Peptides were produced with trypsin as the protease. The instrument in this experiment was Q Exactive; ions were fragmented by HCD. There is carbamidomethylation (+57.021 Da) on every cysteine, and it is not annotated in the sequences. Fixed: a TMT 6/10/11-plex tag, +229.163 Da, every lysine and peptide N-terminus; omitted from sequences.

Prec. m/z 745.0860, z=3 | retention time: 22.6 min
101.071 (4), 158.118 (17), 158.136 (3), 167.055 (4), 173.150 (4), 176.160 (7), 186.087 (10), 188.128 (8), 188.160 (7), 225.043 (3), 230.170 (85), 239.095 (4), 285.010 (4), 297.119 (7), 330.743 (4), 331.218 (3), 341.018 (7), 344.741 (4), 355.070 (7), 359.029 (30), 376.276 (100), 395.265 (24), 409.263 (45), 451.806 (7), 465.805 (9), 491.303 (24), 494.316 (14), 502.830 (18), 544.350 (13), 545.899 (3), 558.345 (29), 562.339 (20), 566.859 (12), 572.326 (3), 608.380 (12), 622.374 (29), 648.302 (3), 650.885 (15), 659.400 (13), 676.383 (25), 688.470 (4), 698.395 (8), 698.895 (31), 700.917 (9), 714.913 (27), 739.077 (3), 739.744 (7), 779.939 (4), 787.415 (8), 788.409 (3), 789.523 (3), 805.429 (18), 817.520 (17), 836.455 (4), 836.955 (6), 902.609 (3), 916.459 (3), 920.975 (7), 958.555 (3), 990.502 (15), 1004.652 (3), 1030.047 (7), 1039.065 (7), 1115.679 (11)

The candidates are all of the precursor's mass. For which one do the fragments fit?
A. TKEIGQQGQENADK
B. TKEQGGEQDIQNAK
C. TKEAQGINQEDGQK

A, i.e. TKEIGQQGQENADK. b and y ions matched: 19 for A, 7 for B and 11 for C.

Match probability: 0.99
Interpreted peaks: y1 (376.276); y2 (491.303); y3 (562.339); y4 (676.383); y5 (805.429); y7 (990.502); b1 (331.218); b2 (688.470); b2(2+) (344.741); b3 (817.520); b3(2+) (409.263); b4(2+) (465.805); b5(2+) (494.316); b6 (1115.679); b6(2+) (558.345); b7(2+) (622.374); b8(2+) (650.885); b9(2+) (714.913); b11(2+) (836.455); y5-H2O (787.415); y6-NH3 (916.459); b13-NH3(2+) (920.975); a3 (789.523); p-H2O(3+) (739.077); int GQ (186.087); imm. Q (101.071); intact tag (230.170); b11(2+) iso1 (836.955)